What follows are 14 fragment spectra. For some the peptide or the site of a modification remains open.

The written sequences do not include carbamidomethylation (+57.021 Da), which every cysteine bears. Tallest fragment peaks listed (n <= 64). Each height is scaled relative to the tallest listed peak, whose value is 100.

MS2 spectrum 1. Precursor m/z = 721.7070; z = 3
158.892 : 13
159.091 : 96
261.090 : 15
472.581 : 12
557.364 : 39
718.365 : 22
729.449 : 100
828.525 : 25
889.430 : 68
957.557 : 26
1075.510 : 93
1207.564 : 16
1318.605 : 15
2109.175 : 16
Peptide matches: {"RWFVENGWMEVTAPTIVK": "highly likely"}
Molecular formula: C101H151N25O26S; Calculated mass: 2162.0983 Da; Source protein: Asparagine--tRNA ligase (asnS, A0A060HUY8); Species: Nitrososphaera viennensis
Peak identities:
159.091  imm. W
261.090  int. ME
557.364  y5
718.365  b5
729.449  y7
828.525  y8
889.430  b7
957.557  y9
1075.510  b8

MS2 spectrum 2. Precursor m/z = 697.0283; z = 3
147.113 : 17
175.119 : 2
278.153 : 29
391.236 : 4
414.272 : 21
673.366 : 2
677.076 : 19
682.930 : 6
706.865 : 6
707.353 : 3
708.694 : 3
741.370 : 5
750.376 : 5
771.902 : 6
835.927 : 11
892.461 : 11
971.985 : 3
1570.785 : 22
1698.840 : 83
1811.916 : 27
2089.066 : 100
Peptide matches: {"RIVEAARAEAESESAQIMK": "highly likely"}
Molecular formula: C86H149N27O31S; Calculated mass: 2088.0634 Da; Source protein: Uncharacterized protein (NVIE_018270, A0A060HSE2); Species: Nitrososphaera viennensis
Peak identities:
147.113  y1
278.153  y2
391.236  y3
706.865  b13^2
741.370  b14-H2O^2
750.376  b14^2
971.985  b18^2
1570.785  b15
1698.840  b16
1811.916  b17
2089.066  precursor

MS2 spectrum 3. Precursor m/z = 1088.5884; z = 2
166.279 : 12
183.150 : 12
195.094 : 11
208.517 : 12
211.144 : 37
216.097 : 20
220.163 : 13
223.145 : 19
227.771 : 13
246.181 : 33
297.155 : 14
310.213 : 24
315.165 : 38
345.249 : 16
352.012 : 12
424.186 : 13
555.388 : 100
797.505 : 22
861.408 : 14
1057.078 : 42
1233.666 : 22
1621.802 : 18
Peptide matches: {"NTVVADM[Oxidation]YKQNVLEPLVVK": "highly likely"}
Molecular formula: C97H162N24O30S; Calculated mass: 2175.1609 Da; Source protein: Archaeal thermosome (ths5, A0A060HJE7); Species: Nitrososphaera viennensis
Peak identities:
183.150  int. PL-CO
211.144  int. PL
216.097  b2
246.181  y2
297.155  b3-H2O
310.213  int. PLV
315.165  b3
345.249  y3
555.388  y5
797.505  y7
1621.802  b14

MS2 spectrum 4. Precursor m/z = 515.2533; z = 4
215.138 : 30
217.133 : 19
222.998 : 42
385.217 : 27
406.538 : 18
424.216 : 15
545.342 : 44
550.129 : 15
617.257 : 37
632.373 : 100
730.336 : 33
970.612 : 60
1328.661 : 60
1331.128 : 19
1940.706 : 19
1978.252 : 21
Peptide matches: {"IEDRTDPFEADHSSALVR": "about even"}
Peak identities:
215.138  a2
385.217  y7^2
545.342  y5
632.373  y6
730.336  b6
1328.661  y12

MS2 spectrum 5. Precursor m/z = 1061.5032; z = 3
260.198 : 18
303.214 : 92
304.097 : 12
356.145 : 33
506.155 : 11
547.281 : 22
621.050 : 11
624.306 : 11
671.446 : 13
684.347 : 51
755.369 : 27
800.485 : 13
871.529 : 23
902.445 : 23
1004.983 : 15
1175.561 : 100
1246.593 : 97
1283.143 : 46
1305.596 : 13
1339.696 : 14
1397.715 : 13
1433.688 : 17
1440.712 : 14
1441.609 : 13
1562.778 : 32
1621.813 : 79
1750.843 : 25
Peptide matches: {"GMDSDIETGLRLEIYGWALCFAHEDRK": "highly likely"}
Molecular formula: C139H212N38O44S2; Calculated mass: 3181.4961 Da; Source protein: 3-hydroxybutyryl-CoA dehydratase (NVIE_008340, A0A060HPB6); Species: Nitrososphaera viennensis
Peak identities:
303.214  y2
304.097  b3
506.155  b5
547.281  y4
684.347  y5
755.369  y6
902.445  y7
1175.561  y9
1246.593  y10
1750.843  b16

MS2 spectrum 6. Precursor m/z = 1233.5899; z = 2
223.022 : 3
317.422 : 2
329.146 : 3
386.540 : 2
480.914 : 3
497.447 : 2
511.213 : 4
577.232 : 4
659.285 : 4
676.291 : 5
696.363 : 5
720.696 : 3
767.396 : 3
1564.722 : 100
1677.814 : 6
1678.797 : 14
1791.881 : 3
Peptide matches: {"EAGVDGFILPDMPVEEASDYLAK": "about even"}
Peak identities:
329.146  int. GVDG
511.213  b6-H2O
676.291  b7
696.363  y6
767.396  y7
1564.722  y14
1677.814  y15

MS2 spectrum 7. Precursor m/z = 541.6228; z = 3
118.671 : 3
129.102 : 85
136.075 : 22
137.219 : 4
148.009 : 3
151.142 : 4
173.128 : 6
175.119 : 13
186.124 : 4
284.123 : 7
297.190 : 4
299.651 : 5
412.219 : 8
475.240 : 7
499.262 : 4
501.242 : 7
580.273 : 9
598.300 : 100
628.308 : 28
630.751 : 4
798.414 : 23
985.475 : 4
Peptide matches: {"EGKPGEKVTVPYYR": "highly likely"}
Molecular formula: C74H115N19O22; Calculated mass: 1621.8464 Da; Source protein: AAA family ATPase, CDC48 subfamily protein (cdc48-6, A0A060HU21); Species: Nitrososphaera viennensis
Peak identities:
136.075  imm. Y
175.119  y1
186.124  int. GK
284.123  int. PGE
299.651  y4^2
412.219  b4
501.242  y3
580.273  b6-H2O
598.300  y4
798.414  y6

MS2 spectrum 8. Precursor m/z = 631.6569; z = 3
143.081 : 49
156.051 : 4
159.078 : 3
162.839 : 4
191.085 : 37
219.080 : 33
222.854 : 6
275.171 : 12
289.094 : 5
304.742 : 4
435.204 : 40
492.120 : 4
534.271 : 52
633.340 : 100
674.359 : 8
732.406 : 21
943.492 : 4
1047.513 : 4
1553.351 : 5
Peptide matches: {"SMVDKISSAGANVVVCQK": "highly likely"}
Molecular formula: C78H137N23O27S2; Calculated mass: 1891.9496 Da; Source protein: Archaeal thermosome subunit (ths2, A0A060HGQ0); Species: Nitrososphaera viennensis
Peak identities:
159.078  int. SA
191.085  a2
219.080  b2
275.171  y2
289.094  int. CQ
435.204  y3
534.271  y4
633.340  y5
674.359  b6
732.406  y6
1047.513  b11

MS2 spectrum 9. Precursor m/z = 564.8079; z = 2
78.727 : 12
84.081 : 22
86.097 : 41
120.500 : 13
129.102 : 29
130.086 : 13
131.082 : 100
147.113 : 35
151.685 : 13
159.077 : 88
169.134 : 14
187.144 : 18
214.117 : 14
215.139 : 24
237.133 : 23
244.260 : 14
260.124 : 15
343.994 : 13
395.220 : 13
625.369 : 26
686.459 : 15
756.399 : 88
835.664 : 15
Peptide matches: {"SATLMEHVLK": "almost certain"}
Molecular formula: C49H85N13O15S; Calculated mass: 1127.6009 Da; Source protein: NAD kinase (nadK, A0A060HGP1); Species: Nitrososphaera viennensis
Peak identities:
84.081  imm. K-NH3
86.097  imm. L/I
129.102  y1-H2O
130.086  y1-NH3
131.082  a2
147.113  y1
159.077  b2
187.144  int. TL-CO
215.139  int. TL
237.133  int. HV
260.124  b3
625.369  y5

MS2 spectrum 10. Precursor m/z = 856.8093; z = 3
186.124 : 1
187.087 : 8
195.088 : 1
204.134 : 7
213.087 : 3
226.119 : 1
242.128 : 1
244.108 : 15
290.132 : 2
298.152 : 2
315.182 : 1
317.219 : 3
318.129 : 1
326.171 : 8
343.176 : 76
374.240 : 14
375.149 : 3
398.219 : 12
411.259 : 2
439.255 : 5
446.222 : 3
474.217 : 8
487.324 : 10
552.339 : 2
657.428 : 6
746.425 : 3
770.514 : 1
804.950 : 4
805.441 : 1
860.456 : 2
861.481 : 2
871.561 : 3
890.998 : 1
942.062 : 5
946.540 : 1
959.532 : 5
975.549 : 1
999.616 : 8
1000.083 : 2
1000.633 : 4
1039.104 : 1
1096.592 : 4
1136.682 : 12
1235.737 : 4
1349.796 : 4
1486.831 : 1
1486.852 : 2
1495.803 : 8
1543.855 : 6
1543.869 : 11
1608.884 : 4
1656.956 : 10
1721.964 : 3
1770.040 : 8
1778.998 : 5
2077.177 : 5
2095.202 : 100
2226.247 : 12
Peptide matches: {"VGWMPDLLLGHNVHGATIGIIGLGK": "almost certain"}
Molecular formula: C118H190N32O30S; Calculated mass: 2567.4046 Da; Source protein: Glyoxylate reductase (gyaR, A0A060HI62); Species: Nitrososphaera viennensis
Peak identities:
186.124  y2-H2O
195.088  int. GH
204.134  y2
213.087  int. PD
244.108  int. GW
290.132  int. WM-CO
315.182  a3
317.219  y3
318.129  int. WM
326.171  int. PDL
343.176  b3
374.240  y4
375.149  int. GWM
439.255  int. PDLL
446.222  a4
474.217  b4
487.324  y5
552.339  int. PDLLL
657.428  y7
770.514  y8
871.561  y9
942.062  y19^2
999.616  y11
1039.104  y21-H2O^2
1136.682  y12
1235.737  y13
1349.796  y14
1486.852  y15
1543.869  y16
1656.956  y17
1770.040  y18
2077.177  y21-H2O
2095.202  y21
2226.247  y22

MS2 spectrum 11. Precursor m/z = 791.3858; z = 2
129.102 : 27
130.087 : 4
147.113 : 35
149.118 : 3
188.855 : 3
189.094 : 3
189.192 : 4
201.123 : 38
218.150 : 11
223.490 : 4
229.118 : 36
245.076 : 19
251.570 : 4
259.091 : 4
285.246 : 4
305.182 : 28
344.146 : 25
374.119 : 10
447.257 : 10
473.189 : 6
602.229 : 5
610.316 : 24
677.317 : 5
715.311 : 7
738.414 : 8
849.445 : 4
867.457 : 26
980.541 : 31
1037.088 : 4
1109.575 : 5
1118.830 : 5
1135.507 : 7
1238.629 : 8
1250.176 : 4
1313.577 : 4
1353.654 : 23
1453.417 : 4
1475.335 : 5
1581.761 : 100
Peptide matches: {"VEDEELEKYAASAK": "almost certain"}
Molecular formula: C68H108N16O27; Calculated mass: 1580.7570 Da; Source protein: Proteasome subunit alpha (psmA1, A0A060HMB0); Species: Nitrososphaera viennensis
Peak identities:
129.102  y1-H2O
130.087  y1-NH3
147.113  y1
201.123  a2
218.150  y2
229.118  b2
245.076  int. ED
259.091  int. EE
305.182  y3
344.146  b3
374.119  int. EDE
447.257  y5
473.189  b4
602.229  b5
610.316  y6
715.311  b6
738.414  y7
849.445  y8-H2O
867.457  y8
980.541  y9
1109.575  y10
1135.507  b9
1238.629  y11
1353.654  y12
1581.761  precursor

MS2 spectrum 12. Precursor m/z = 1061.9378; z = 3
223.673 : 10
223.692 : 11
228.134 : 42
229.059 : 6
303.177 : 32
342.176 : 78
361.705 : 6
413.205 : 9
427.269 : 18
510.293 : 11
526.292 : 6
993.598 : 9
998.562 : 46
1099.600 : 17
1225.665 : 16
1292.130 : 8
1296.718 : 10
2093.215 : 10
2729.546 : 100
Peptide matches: {"INNIPAELVQPEVAKELLLTPLTLVGDQR": "about even"}
Peak identities:
228.134  b2
303.177  y2
342.176  b3
510.293  int. PAELV
998.562  y9
1099.600  y10
2729.546  y25

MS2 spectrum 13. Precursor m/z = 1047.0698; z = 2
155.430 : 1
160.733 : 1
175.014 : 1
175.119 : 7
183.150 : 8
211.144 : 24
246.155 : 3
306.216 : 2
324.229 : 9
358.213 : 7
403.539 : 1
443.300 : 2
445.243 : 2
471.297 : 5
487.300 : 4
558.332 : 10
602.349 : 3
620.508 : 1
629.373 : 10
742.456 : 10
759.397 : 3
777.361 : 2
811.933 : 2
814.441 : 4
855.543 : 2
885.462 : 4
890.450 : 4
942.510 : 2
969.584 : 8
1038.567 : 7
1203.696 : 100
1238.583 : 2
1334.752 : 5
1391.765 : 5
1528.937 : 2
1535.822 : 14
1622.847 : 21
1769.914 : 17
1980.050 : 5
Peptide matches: {"LPIFSGSGMPHNILAAQIAR": "almost certain"}
Molecular formula: C94H153N27O25S; Calculated mass: 2092.1252 Da; Source protein: A-type ATP synthase subunit B (atpB, A0A060HSU8); Species: Nitrososphaera viennensis
Peak identities:
175.119  y1
183.150  a2
211.144  b2
246.155  y2
306.216  b3-H2O
324.229  b3
358.213  int. PIF
443.300  a4
445.243  int. PIFS
471.297  b4
487.300  y4
558.332  b5
602.349  y11^2
629.373  y6
742.456  y7
759.397  b8
811.933  y16^2
855.543  y8
885.462  y17^2
890.450  b9
969.584  y9
1038.567  precursor-NH3^2
1203.696  y11
1391.765  y13
1535.822  b15
1622.847  y16
1769.914  y17
1980.050  y19

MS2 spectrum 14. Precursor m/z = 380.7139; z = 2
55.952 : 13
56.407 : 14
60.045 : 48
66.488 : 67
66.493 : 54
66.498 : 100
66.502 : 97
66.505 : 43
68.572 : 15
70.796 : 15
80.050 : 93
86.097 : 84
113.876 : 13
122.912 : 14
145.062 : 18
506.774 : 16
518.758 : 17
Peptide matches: {"SGLNELK": "about even"}
Peak identities:
60.045  a1
86.097  imm. L/I
145.062  b2

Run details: Organism(s): Nitrososphaera viennensis EN76. For digestion, trypsin was used. Spectra were acquired on Q Exactive Plus. Multiply charged fragments may be listed at their singly charged m/z, since the data were charge-deconvoluted.